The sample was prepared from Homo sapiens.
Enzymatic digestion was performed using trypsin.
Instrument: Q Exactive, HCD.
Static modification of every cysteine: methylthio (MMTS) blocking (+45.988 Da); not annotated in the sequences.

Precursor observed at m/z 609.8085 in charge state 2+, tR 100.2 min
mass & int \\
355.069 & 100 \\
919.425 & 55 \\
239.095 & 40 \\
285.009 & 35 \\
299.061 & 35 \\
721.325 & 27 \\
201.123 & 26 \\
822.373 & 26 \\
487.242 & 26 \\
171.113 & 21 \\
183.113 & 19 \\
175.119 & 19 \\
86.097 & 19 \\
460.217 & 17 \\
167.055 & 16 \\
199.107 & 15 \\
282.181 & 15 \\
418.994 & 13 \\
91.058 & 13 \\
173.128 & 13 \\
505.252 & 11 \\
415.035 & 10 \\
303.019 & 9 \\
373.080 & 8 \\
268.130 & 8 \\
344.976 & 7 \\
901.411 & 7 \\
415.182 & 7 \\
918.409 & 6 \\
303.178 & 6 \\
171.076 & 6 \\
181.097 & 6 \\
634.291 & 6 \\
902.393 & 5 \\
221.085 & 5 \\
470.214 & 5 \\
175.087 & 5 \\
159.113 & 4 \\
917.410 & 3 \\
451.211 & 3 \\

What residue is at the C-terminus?
Arginine [R].

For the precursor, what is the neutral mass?
Computed: 1217.602 Da. Method: (m/z − 1.00728) × 2.

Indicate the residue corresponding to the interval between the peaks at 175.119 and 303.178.
A gap of 128.059 fits glutamine (Q), residue mass 128.059.

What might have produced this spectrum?
  LSVPTSEW(+15.99)QR (0.90)

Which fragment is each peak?
86.097 [imm L/I]; 171.113 [int PT-CO]; 173.128 [a2]; 175.119 [y1]; 181.097 [int PT-H2O]; 183.113 [b2-H2O]; 199.107 [int PT]; 201.123 [b2]; 282.181 [b3-H2O]; 303.178 [y2]; 415.182 [int PTSE]; 451.211 [y7-H2O 2+]; 460.217 [y7 2+]; 487.242 [y3-H2O]; 505.252 [y3]; 634.291 [y4]; 721.325 [y5]; 822.373 [y6]; 901.411 [y7-H2O]; 902.393 [y7-NH3]; 919.425 [y7]